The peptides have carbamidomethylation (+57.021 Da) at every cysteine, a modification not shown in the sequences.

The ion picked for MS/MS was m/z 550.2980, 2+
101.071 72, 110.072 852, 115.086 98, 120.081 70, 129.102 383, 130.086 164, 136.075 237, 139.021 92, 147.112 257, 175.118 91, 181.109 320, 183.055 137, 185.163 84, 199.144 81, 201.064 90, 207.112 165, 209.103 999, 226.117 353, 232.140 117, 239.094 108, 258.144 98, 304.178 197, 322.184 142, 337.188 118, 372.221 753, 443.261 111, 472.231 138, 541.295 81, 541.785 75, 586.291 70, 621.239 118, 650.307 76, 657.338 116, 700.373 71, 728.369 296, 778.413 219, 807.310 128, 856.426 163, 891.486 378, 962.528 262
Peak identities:
209.103  b2
110.072  immonium H
372.221  y3
129.102  y1-H2O
891.486  y8
226.117  int(PQ)
181.109  a2
728.369  b7
962.528  y9
147.112  y1
778.413  y7
304.178  b3-H2O
130.086  y1-NH3
322.184  b3
337.188  y6-H2O^2
657.338  b6
443.261  y4
258.144  y2-NH3
541.295  parent-H2O^2
541.785  parent-NH3^2
101.071  immonium Q
700.373  a7
120.081  immonium F
What it could be: {"HAISTFAPQK": 0.99}
Modified residues: none
Chemical formula: C50H78N14O14
Calculated mass: 1098.5822 Da
Explained intensity: 76%
Bond coverage: 6 of 9
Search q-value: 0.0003
Protein: RNA-binding protein Hfq (hfq, O31796)
Protein positions: 57-66
Taxon: Bacillus subtilis
Observed mass: 1098.581 Da
Residues whose order the peaks leave open: S4-F6, P8-Q9

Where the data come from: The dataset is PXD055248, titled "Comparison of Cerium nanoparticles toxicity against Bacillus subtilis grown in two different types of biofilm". Sample from Bacillus subtilis. The sample: strain: NCIB3610. The peptides come from proteins digested with trypsin. The spectra were recorded on Q Exactive.